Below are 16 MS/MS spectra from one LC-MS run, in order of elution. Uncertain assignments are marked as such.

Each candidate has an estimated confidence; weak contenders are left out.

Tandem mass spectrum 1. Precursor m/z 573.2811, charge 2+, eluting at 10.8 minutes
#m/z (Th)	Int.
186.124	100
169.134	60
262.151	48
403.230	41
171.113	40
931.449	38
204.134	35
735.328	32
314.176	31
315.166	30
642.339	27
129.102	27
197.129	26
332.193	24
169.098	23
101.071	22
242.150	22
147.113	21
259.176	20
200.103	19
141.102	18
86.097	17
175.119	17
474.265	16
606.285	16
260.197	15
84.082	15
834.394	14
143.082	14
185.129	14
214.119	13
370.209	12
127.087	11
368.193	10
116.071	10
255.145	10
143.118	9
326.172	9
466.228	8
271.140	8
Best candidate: NVPVETQDSR picked at isotope +1
Match confidence: probable
Chemical formula: C46H77N15O19
Monoisotopic mass: 1143.5520 Da
Bonds covered: 6 of 9
Ions assigned: 175.119 [y1], 262.151 [y2], 606.285 [y5], 735.328 [y6], 834.394 [y7], 931.449 [y8], 466.228 [y8(2+)], 214.119 [b2], 186.124 [a2], 326.172 [int(PVE)], 101.071 [immonium Q]

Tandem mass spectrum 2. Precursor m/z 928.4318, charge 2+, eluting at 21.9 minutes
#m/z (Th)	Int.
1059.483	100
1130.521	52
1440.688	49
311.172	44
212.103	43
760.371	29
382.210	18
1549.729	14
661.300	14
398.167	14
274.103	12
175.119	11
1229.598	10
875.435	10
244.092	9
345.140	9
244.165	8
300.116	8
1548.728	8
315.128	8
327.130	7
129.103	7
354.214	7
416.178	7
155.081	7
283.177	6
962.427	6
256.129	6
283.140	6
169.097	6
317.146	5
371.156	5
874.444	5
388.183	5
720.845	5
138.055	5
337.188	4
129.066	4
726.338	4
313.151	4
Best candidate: TDGAAPNVAPSDVGGGGGSNR
Match confidence: secure
Chemical formula: C73H118N26O31
Monoisotopic mass: 1854.8456 Da
Bonds covered: 10 of 20
Protein's organism: Felis catus
Ions assigned: 175.119 [y1], 661.300 [y8], 760.371 [y9], 962.427 [y11], 1059.483 [y12], 1130.521 [y13], 1229.598 [y14], 1440.688 [y16], 720.845 [y16(2+)], 274.103 [b3], 345.140 [b4], 416.178 [b5], 726.338 [b8], 327.130 [b4-H2O], 398.167 [b5-H2O], 317.146 [a4], 388.183 [a5], 129.066 [int(GA)], 169.097 [int(AP)], 212.103 [int(PN)], 244.092 [int(DGA)], 256.129 [int(APS)], 283.140 [int(APN)], 311.172 [int(PNV)], 315.128 [int(DGAA)], 371.156 [int(APSD)], 382.210 [int(APNV)]

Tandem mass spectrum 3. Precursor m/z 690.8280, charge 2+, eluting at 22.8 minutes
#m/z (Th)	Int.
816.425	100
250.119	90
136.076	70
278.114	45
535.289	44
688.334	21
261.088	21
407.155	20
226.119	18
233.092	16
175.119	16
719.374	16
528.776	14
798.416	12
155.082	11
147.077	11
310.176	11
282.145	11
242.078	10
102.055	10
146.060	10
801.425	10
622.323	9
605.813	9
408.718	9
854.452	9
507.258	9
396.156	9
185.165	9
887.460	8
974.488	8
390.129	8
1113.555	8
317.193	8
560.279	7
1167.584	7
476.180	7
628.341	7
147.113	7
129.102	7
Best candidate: NYESAPPSPQYK
Match confidence: secure
Chemical formula: C62H89N15O21
Monoisotopic mass: 1379.6357 Da
Bonds covered: 9 of 11
Protein's organism: Felis catus
Ions assigned: 147.113 [y1], 310.176 [y2], 535.289 [y4], 622.323 [y5], 719.374 [y6], 816.425 [y7], 408.718 [y7(2+)], 887.460 [y8], 974.488 [y9], 278.114 [b2], 407.155 [b3], 129.102 [y1-H2O], 798.416 [y7-H2O], 261.088 [b2-NH3], 390.129 [b3-NH3], 476.180 [b4-H2O], 250.119 [a2], 226.119 [int(PQ)], 282.145 [int(PPS)], 507.258 [int(PPSPQ)], 102.055 [immonium E], 136.076 [immonium Y]

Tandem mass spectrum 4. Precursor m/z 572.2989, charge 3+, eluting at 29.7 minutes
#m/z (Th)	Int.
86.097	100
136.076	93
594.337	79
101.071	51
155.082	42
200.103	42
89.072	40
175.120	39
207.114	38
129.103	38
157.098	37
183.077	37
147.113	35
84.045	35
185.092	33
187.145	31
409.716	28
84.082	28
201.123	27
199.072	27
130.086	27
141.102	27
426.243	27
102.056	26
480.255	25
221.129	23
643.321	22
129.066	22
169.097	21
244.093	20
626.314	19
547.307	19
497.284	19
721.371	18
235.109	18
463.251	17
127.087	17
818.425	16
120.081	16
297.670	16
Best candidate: AQPGPPTVTGSQPAGPPR
Match confidence: probable
Chemical formula: C74H119N23O24
Monoisotopic mass: 1713.8798 Da
Bonds covered: 5 of 17
Protein's organism: Felis catus
Ions assigned: 175.120 [y1], 426.243 [y4], 497.284 [y5], 594.337 [y6], 297.670 [y6(2+)], 200.103 [b2], 480.255 [y5-NH3], 183.077 [b2-NH3], 84.045 [immonium Q-NH3], 101.071 [immonium Q]

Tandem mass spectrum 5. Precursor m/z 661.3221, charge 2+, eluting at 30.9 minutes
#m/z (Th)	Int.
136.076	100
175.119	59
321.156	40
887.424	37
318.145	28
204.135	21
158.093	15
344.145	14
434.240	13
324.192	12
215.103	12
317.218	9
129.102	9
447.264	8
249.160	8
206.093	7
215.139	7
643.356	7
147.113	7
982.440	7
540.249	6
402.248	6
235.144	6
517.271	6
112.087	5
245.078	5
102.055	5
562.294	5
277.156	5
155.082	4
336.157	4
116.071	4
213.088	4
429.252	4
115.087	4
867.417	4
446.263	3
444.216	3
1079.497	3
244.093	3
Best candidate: ATYVPSADDVQR
Match confidence: probable
Chemical formula: C56H88N16O21
Monoisotopic mass: 1320.6310 Da
Bonds covered: 5 of 11
Protein's organism: Felis catus
Ions assigned: 175.119 [y1], 402.248 [y3], 517.271 [y4], 887.424 [y8], 444.216 [y8(2+)], 336.157 [b3], 158.093 [y1-NH3], 155.082 [b2-H2O], 318.145 [b3-H2O], 215.103 [int(DV)], 112.087 [immonium R-NH3], 136.076 [immonium Y]

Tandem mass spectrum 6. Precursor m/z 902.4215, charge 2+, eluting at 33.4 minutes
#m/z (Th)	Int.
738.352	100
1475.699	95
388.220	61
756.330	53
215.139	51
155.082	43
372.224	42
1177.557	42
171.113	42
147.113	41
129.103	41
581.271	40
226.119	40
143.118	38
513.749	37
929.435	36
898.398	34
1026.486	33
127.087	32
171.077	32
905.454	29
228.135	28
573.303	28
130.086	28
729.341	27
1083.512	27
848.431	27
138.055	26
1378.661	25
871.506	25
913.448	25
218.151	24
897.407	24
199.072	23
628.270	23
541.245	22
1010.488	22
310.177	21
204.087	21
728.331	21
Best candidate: AVGTPGGSGGGTGPGISTMSR
Match confidence: probable
Chemical formula: C72H122N24O28S
Monoisotopic mass: 1802.8581 Da
Bonds covered: 7 of 20
Protein's organism: Felis catus
Ions assigned: 581.271 [y5], 848.431 [y8], 905.454 [y9], 1177.557 [y13], 1475.699 [y17], 738.352 [y17(2+)], 171.113 [b2], 228.135 [b3], 729.341 [y17-H2O(2+)], 143.118 [a2]

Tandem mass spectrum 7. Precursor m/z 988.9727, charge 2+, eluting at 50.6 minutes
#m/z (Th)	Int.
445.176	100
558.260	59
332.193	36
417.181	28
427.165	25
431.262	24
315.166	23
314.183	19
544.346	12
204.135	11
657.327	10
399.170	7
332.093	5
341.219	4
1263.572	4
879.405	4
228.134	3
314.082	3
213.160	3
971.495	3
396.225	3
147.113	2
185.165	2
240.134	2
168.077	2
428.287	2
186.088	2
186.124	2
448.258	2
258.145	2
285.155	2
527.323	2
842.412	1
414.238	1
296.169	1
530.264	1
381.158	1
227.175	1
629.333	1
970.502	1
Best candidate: VASVAQSAPSEAPSC[Carbamidomethyl]SPFGK
Match confidence: probable
Chemical formula: C84H133N23O30S
Monoisotopic mass: 1975.9309 Da
Bonds covered: 6 of 19
Protein's organism: Felis catus
Ions assigned: 147.113 [y1], 204.135 [y2], 448.258 [y4], 879.405 [y8], 1263.572 [y12], 258.145 [b3], 186.124 [y2-H2O], 240.134 [b3-H2O]

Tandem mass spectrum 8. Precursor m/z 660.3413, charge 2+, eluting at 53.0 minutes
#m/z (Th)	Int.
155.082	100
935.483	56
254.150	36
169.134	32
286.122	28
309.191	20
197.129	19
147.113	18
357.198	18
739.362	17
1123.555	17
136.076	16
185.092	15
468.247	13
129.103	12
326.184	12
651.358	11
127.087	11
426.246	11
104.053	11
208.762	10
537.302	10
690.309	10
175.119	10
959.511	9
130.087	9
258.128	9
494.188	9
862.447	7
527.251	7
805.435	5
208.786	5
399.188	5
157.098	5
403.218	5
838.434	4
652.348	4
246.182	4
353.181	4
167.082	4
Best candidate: VPGMPVSDQYVK
Match confidence: secure
Chemical formula: C59H94N14O18S
Monoisotopic mass: 1318.6591 Da
Bonds covered: 8 of 11
Protein's organism: Felis catus
Ions assigned: 147.113 [y1], 246.182 [y2], 537.302 [y4], 739.362 [y6], 838.434 [y7], 935.483 [y8], 468.247 [y8(2+)], 1123.555 [y10], 197.129 [b2], 254.150 [b3], 129.103 [y1-H2O], 130.087 [y1-NH3], 169.134 [a2], 127.087 [int(PG-CO)], 155.082 [int(PG)], 286.122 [int(PGM)], 399.188 [int(PVSD)], 494.188 [int(SDQY)], 690.309 [int(PVSDQY)], 104.053 [immonium M], 136.076 [immonium Y]
Looks chimeric with: SPSPSPLPSPAPGPGPGAPGPR/3 at m/z 659.68, with 175.119 [y1], 185.092 [b2], 426.246 [y4], 651.358 [y7], 805.435 [y9], 862.447 [y10], 959.511 [y11]

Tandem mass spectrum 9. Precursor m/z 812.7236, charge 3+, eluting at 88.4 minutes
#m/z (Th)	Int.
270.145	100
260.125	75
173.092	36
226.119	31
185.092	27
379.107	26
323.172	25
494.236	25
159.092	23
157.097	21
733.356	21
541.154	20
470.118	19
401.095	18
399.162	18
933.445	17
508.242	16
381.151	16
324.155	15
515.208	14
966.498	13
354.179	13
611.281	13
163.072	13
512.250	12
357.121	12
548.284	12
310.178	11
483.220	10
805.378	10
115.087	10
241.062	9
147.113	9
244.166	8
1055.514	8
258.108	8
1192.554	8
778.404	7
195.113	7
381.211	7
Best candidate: SSHSLPPEPSPQPPQPQQEQPSG
Match confidence: uncertain
Ions assigned: 163.072 [y2], 260.125 [y3], 1192.554 [y11], 399.162 [b4], 512.250 [b5], 381.151 [b4-H2O], 494.236 [b5-H2O], 323.172 [int(PQP)], 324.155 [int(PPE)], 354.179 [int(QPQ)], 483.220 [int(PQQE)], 508.242 [int(PPEPS)], 548.284 [int(PQPPQ)], 611.281 [int(PQQEQ)]

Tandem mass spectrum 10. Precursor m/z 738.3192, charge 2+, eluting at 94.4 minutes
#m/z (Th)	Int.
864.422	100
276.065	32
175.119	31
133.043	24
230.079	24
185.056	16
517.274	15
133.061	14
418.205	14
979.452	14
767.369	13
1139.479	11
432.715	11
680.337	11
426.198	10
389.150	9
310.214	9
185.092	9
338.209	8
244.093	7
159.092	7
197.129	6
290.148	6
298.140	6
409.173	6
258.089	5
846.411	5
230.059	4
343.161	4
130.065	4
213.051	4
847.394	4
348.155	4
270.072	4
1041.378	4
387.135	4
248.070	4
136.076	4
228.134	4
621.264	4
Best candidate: [Gln->pyro-Glu]-QLLPC[Carbamidomethyl]EMAC[Carbamidomethyl]NEK
Match confidence: probable
Chemical formula: C60H98N16O21S3
Monoisotopic mass: 1474.6255 Da
Bonds covered: 3 of 11
Protein's organism: Felis catus
Ions assigned: 621.264 [y5], 1041.378 [y8], 338.209 [b3], 197.129 [a2], 310.214 [a3], 133.043 [immonium C(cam)]

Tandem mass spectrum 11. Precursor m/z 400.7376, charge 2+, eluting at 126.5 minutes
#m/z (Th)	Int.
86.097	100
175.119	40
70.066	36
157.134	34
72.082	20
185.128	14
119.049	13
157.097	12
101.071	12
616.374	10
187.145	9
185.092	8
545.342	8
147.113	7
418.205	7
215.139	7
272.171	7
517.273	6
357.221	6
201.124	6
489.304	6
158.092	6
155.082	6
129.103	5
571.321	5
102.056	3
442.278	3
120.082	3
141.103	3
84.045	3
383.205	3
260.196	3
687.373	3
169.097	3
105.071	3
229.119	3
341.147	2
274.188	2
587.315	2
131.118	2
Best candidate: SPAASIVR
Match confidence: secure
Chemical formula: C34H61N11O11
Monoisotopic mass: 799.4552 Da
Bonds covered: 5 of 7
Protein's organism: Felis catus
Ions assigned: 175.119 [y1], 274.188 [y2], 545.342 [y5], 616.374 [y6], 357.221 [y7(2+)], 185.092 [b2], 158.092 [y1-NH3], 157.097 [a2], 141.103 [int(PA-CO)], 169.097 [int(PA)], 201.124 [int(SI)], 70.066 [immonium P], 72.082 [immonium V], 86.097 [immonium L/I]

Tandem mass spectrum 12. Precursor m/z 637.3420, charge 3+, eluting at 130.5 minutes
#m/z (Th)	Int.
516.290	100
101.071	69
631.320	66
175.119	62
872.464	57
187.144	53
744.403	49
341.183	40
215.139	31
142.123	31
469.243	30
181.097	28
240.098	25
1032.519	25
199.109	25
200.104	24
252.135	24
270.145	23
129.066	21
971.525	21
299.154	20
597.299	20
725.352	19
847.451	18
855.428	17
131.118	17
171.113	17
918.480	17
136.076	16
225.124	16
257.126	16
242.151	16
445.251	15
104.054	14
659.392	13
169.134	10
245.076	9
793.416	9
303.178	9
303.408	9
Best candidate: ITPTAAQQQVQLDAQAAR
Match confidence: probable
Chemical formula: C80H136N26O28
Monoisotopic mass: 1909.0017 Da
Bonds covered: 8 of 17
Protein's organism: Felis catus
Ions assigned: 175.119 [y1], 445.251 [y4], 516.290 [y5], 631.320 [y6], 744.403 [y7], 872.464 [y8], 971.525 [y9], 215.139 [b2], 855.428 [y8-NH3], 793.416 [b8-H2O], 187.144 [a2], 171.113 [int(TP-CO)], 181.097 [int(TP-H2O)], 199.109 [int(TP)], 200.104 [int(AQ)], 242.151 [int(QL)], 252.135 [int(PTA-H2O)], 257.126 [int(QQ)], 270.145 [int(PTA)], 341.183 [int(PTAA)], 469.243 [int(PTAAQ)], 597.299 [int(PTAAQQ)], 101.071 [immonium Q]

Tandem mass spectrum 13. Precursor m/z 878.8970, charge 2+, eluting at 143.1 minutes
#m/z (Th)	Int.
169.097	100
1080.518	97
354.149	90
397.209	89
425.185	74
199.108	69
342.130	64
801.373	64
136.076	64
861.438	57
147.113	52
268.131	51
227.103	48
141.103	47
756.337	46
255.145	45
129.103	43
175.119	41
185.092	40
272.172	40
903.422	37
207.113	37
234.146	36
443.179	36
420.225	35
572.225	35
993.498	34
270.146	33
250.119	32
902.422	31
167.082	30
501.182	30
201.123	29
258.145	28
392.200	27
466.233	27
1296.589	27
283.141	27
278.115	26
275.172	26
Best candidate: YAPEDTPNINSTC[Carbamidomethyl]FK
Match confidence: probable
Chemical formula: C76H113N19O27S
Monoisotopic mass: 1755.7774 Da
Bonds covered: 4 of 14
Protein's organism: Felis catus
Ions assigned: 147.113 [y1], 756.337 [y6], 1080.518 [y9], 1296.589 [y11], 129.103 [y1-H2O], 207.113 [a2], 136.076 [immonium Y]

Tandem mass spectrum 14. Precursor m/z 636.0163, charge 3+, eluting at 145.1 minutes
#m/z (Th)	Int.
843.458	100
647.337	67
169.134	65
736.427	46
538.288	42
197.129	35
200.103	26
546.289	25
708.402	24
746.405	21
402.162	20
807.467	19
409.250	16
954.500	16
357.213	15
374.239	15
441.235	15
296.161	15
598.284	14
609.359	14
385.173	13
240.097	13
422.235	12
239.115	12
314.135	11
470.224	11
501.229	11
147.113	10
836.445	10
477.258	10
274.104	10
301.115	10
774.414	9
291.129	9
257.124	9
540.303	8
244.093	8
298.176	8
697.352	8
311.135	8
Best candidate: VPPTLEVAQQPVTGDQVK
Match confidence: secure
Chemical formula: C84H140N22O28
Monoisotopic mass: 1905.0207 Da
Bonds covered: 10 of 17
Protein's organism: Felis catus
Ions assigned: 147.113 [y1], 374.239 [y3], 546.289 [y5], 647.337 [y6], 746.405 [y7], 843.458 [y8], 422.235 [y8(2+)], 538.288 [y15(3+)], 197.129 [b2], 736.427 [b7], 807.467 [b8], 357.213 [y3-NH3], 477.258 [y9-H2O(2+)], 169.134 [a2], 200.103 [int(AQ)], 244.093 [int(DQ)], 257.124 [int(QQ)], 274.104 [int(TGD)], 296.161 [int(PPT)], 298.176 [int(PVT)], 301.115 [int(GDQ)], 402.162 [int(TGDQ)], 441.235 [int(PTLE)], 470.224 [int(PVTGD)], 540.303 [int(PTLEV)], 598.284 [int(PVTGDQ)]

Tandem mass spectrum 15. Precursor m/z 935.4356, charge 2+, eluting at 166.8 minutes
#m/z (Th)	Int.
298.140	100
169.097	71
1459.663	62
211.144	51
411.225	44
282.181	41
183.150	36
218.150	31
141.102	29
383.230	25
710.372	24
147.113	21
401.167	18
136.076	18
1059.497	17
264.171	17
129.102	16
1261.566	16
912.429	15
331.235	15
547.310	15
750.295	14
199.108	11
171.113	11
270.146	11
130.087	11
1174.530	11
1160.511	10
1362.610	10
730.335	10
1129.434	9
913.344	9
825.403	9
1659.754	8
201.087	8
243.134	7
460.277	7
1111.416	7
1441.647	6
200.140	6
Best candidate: LPAEPTSDFSDYSEIAK
Match confidence: secure
Chemical formula: C83H124N18O31
Monoisotopic mass: 1868.8680 Da
Bonds covered: 15 of 16
Protein's organism: Felis catus
Ions assigned: 147.113 [y1], 218.150 [y2], 331.235 [y3], 460.277 [y4], 547.310 [y5], 710.372 [y6], 825.403 [y7], 912.429 [y8], 1059.497 [y9], 1174.530 [y10], 1261.566 [y11], 1362.610 [y12], 1459.663 [y13], 730.335 [y13(2+)], 1659.754 [y15], 211.144 [b2], 282.181 [b3], 411.225 [b4], 1160.511 [b11], 129.102 [y1-H2O], 130.087 [y1-NH3], 200.140 [y2-H2O], 1441.647 [y13-H2O], 264.171 [b3-H2O], 183.150 [a2], 383.230 [a4], 141.102 [int(PA-CO)], 169.097 [int(PA)], 171.113 [int(PT-CO)], 199.108 [int(PT)], 201.087 [int(AE)], 243.134 [int(EI)], 298.140 [int(PAE)], 401.167 [int(PTSD)], 136.076 [immonium Y]

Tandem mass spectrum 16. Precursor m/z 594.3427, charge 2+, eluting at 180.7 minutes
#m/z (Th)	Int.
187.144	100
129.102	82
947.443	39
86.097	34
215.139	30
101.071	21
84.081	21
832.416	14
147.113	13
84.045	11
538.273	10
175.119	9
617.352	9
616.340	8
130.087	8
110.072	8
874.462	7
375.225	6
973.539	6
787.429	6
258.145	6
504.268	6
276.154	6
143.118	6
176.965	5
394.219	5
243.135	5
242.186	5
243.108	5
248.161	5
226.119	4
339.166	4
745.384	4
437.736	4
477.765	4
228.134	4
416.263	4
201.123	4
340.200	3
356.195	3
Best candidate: TLVSPNKAETK
Match confidence: secure
Chemical formula: C51H90N14O18
Monoisotopic mass: 1186.6558 Da
Bonds covered: 5 of 10
Protein's organism: Felis catus
Ions assigned: 147.113 [y1], 248.161 [y2], 787.429 [y7], 394.219 [y7(2+)], 874.462 [y8], 437.736 [y8(2+)], 973.539 [y9], 215.139 [b2], 129.102 [y1-H2O], 130.087 [y1-NH3], 187.144 [a2], 340.200 [int(PNK)], 84.045 [immonium E-H2O], 84.081 [immonium K-NH3], 86.097 [immonium L/I]
Looks chimeric with: LKDSEAELQR/2 at m/z 594.82, with 175.119 [y1], 242.186 [b2], 416.263 [y3], 616.340 [y5], 745.384 [y6], 832.416 [y7], 947.443 [y8]

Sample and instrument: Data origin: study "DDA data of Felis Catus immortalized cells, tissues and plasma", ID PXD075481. Sample organism: Felis catus. Conditions of this sample: material: brain tissue; health: healthy. The digesting enzyme was trypsin. Acquisition details: instrument Q Exactive HF, fragmentation HCD.